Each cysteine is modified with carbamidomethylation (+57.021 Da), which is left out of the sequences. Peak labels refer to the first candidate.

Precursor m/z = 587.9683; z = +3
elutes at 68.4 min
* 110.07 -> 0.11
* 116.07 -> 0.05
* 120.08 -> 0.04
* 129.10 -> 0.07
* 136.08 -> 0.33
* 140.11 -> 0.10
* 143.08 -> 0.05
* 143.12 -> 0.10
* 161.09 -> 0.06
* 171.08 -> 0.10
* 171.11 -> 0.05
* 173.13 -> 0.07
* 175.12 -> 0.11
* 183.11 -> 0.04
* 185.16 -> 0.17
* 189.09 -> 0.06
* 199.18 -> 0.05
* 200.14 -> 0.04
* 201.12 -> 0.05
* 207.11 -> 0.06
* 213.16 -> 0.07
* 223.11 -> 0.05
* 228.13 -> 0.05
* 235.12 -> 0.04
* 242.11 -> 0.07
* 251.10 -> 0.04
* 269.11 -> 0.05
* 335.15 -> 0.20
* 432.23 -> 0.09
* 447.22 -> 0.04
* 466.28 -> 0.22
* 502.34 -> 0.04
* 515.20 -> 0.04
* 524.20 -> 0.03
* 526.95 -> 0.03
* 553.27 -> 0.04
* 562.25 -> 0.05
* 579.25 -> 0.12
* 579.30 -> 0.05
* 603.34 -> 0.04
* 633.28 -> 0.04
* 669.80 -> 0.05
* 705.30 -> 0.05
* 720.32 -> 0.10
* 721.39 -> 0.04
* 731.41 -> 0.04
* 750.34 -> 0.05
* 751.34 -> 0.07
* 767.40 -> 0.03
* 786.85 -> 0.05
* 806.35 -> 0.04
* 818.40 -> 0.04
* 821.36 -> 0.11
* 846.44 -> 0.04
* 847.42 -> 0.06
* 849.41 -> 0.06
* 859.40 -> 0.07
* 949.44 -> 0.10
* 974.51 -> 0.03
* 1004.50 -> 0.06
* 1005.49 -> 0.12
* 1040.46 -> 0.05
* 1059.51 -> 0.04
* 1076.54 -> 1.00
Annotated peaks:
129.10	y1-H2O
185.16	a2
213.16	b2
447.22	y4
562.25	y5
633.28	y6
720.32	y7
821.36	y8
1005.49	y9
First choice: VISSIEQK(prop)TSADGNEK
Confidence in the match: tentative, 40%
Not ruled out: something else [tentative, 60%]

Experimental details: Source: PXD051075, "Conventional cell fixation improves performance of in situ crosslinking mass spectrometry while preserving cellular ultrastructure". The study covers Escherichia coli and Homo sapiens. The sample: strain: A549; material: cells; treatment: no fixation; dose: 1 mM labeling reagent; time: 30 min labeling; medium: Ham's F-12K with 10% FBS. The proteins had been digested by trypsin. For these measurements the instrument was Orbitrap Eclipse and fragmentation was done by HCD.